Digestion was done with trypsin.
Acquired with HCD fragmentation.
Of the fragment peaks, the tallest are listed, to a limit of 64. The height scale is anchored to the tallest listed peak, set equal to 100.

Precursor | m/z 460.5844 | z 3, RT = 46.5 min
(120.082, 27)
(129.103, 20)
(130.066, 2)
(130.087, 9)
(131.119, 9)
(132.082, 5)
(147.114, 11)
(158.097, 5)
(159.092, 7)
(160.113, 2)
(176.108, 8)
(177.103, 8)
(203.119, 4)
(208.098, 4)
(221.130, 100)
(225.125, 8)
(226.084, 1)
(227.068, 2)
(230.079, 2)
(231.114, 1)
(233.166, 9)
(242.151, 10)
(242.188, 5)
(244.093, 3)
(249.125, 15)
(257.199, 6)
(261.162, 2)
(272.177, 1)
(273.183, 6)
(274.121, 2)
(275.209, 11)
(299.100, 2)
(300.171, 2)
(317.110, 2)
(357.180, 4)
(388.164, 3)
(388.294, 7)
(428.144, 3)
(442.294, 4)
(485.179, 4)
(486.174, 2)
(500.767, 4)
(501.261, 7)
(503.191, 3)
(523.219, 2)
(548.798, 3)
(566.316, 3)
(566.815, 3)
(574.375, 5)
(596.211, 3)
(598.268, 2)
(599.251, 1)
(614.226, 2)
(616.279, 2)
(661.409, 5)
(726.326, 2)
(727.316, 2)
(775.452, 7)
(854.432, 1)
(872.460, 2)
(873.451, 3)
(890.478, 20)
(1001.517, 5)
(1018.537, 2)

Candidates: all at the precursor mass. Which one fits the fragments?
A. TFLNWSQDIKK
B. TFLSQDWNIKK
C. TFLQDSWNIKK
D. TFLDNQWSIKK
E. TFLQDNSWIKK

Select E (TFLQDNSWIKK). b and y ion matches: 6 for A, 6 for B, 8 for C, 7 for D and 10 for E.

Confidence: confident
Peak annotations:
| m/z | ion |
|---|---|
| 221.130 | a2 |
| 120.082 | Imm-F |
| 890.478 | y7 |
| 129.103 | y1-H2O |
| 249.125 | b2 |
| 275.209 | y2 |
| 147.114 | y1 |
| 242.151 | internal LQ |
| 233.166 | internal FL-CO |
| 130.087 | y1-NH3 |
| 388.294 | y3 |
| 775.452 | y6 |
| 501.261 | y8-NH3 2+ |
| 159.092 | Imm-W |
| 257.199 | y2-H2O |
| 242.188 | internal IK |
| 1001.517 | y8-NH3 |
| 661.409 | y5 |
| 574.375 | y4 |
| 500.767 | y8-H2O 2+ |
| 357.180 | internal LQD |
| 566.815 | y9 2+ iso1 |
| 873.451 | y7-NH3 |
| 388.164 | internal NSW |
| 566.316 | y9 2+ |
| 244.093 | internal QD |
| 503.191 | internal DNSW |
| 1018.537 | y8 |
| 274.121 | internal SW |
| 872.460 | y7-H2O |
| 300.171 | internal WI |
| 299.100 | internal DNS-H2O |
| 317.110 | internal DNS |
| 261.162 | internal FL |
| 230.079 | internal DN |
| 272.177 | internal WI-CO |
| 231.114 | b2-H2O |